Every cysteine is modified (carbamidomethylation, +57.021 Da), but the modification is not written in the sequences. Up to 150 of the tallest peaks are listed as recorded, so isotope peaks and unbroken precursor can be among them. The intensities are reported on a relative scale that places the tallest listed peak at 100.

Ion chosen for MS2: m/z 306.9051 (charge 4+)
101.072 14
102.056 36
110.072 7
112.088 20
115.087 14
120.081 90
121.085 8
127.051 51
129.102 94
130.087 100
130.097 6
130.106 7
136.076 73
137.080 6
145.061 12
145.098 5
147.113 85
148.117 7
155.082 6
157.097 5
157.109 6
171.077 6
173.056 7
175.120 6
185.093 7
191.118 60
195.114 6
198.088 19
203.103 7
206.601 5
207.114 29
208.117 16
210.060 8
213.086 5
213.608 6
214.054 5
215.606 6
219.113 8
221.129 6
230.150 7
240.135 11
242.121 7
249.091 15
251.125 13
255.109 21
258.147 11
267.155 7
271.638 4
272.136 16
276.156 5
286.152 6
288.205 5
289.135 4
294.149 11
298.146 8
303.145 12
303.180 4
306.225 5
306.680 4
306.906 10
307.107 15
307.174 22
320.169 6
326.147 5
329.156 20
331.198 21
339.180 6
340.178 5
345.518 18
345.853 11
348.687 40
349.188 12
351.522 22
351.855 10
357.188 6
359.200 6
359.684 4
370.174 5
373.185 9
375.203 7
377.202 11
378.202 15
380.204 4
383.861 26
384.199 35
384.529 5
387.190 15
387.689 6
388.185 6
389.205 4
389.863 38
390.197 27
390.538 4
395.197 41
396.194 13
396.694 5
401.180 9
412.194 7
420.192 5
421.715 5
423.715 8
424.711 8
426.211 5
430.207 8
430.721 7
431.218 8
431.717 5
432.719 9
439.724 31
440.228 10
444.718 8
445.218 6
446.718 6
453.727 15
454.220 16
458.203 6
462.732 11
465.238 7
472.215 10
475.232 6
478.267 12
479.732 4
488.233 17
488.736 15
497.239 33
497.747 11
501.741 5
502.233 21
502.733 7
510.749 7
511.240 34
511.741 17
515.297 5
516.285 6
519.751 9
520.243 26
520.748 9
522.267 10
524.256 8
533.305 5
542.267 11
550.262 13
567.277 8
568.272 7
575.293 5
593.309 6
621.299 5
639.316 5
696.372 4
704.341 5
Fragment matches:
Imm-E: 102.056
Imm-R-NH3: 112.088
y1-H2O: 129.102
y1-NH3: 130.087
y1-H2O iso1: 130.106
Imm-Y: 136.076
Imm-Y iso1: 137.080
a2: 145.061
y1: 147.113
y1 iso1: 148.117
b2: 173.056
y2-H2O: 258.147
y4^2: 267.155
y2: 276.156
precursor^4: 306.906
b3: 329.156
int REA-H2O: 339.180
y5-NH3^2: 340.178
y5^2: 348.687
y5^2 iso1: 349.188
y8^3: 351.522
y8^3 iso1: 351.855
int REA: 357.188
y6-H2O^2: 375.203
y3: 377.202
y9^3: 389.863
y9^3 iso1: 390.197
int DRE: 401.180
b7^2: 424.711
a4: 430.207
y7-H2O^2: 439.724
y7-H2O^2 iso1: 440.228
b4: 458.203
int DREA: 472.215
b8^2: 475.232
y4-H2O: 515.297
y4-NH3: 516.285
y4: 533.305
int YRTE: 550.262
y9-H2O^2: 575.293
y5: 696.372
Peptide call: GDREAYRTEK, 0.99
Elemental formula: C50H81N17O19; Calculated monoisotopic mass: 1223.5895 Da; Intensity explained: 39%; Backbone bonds with an ion: 9 of 9; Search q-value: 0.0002; Protein match: Plectin/eS10 N-terminal domain-containing protein (rps-10, O01869); Protein positions: 116-125; Protein's organism: Caenorhabditis elegans; Neutral mass: 1223.591 Da; Order not fixed by the main ion series: none

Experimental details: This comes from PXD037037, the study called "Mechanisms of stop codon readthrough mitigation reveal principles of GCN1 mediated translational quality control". The study's record names Caenorhabditis elegans and Homo sapiens. The digest was prepared with trypsin. Spectra from Q Exactive HF, fragmentation method HCD.